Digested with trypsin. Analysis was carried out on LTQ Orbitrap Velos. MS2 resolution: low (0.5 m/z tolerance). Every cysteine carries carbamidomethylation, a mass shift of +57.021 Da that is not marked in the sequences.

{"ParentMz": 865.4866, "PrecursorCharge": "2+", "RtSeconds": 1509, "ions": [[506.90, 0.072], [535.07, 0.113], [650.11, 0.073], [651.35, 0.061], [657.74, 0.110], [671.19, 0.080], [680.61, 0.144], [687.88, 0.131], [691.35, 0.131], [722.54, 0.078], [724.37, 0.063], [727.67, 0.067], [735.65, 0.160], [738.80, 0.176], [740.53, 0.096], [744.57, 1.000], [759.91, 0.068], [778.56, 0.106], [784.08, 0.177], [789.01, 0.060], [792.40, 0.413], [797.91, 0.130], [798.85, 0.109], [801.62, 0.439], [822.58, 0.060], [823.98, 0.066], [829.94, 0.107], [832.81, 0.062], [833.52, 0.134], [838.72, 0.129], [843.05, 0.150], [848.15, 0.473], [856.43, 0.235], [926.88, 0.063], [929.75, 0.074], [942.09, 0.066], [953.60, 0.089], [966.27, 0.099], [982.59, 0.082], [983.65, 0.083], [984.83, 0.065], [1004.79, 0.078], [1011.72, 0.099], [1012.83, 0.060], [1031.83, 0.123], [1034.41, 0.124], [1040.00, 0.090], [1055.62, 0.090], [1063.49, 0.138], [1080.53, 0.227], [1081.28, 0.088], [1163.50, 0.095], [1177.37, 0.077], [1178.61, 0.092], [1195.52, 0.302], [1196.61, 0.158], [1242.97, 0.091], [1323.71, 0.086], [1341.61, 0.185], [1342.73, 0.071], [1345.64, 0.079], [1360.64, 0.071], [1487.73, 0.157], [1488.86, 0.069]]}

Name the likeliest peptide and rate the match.
NKPVKELRDDQFLK (confidence 99%)

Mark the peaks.
- y5, 650.11
- y12++, 744.57
- b13++ or b7-NH3, 792.40
- prec-H2O++, 856.43
- y8, 1034.41
- b9-NH3, 1063.49
- b9, 1080.53
- y9, 1163.50
- b10-NH3, 1178.61
- b10, 1195.52
- b10 iso1, 1196.61
- b11, 1323.71
- y12, 1487.73
- y12 iso1, 1488.86

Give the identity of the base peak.
What appears at m/z 744.57 is y12++, namely the last 12 residues (PVKELRDDQFLK), charge 2+.

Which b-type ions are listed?
b9, b10 and b11.

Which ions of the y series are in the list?
y5, y8, y9 and y12.

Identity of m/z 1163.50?
That's y9 at m/z 1163.50, in other words the last 9 residues (ELRDDQFLK), charge 1+.